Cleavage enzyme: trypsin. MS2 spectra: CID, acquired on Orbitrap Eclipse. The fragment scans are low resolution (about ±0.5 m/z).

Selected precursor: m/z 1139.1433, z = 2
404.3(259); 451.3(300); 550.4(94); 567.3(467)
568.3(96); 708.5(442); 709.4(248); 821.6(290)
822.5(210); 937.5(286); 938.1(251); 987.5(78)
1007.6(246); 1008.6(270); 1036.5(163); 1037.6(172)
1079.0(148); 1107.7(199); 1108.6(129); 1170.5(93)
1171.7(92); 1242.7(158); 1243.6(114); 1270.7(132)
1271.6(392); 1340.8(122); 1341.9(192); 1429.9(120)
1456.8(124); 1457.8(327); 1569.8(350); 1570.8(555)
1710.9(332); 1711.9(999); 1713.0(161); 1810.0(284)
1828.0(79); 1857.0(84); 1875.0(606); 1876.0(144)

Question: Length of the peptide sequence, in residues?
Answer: Number of residues: 15.

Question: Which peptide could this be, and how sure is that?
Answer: [TMTpro]-VYPGTDVAYWIGTVK[TMTpro] - 99%

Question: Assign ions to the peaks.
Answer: b1 404.3 | y1 451.3 | y2 550.4 | b2 567.3 | b2 isotope 568.3 | y4 708.5 | y4 isotope 709.4 | y5 821.6 | b6 937.5 | y6 1007.6 | b7 1036.5 | b8 1107.7 | b8 isotope 1108.6 | y7 1170.5 | a9 1242.7 | b9 1270.7 | y9 1340.8 | b10 1456.8 | b11 1569.8 | y13 1710.9 | y14-NH3 1857.0

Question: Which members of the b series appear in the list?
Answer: b1, b2, b6, b7, b8, b9, b10 and b11.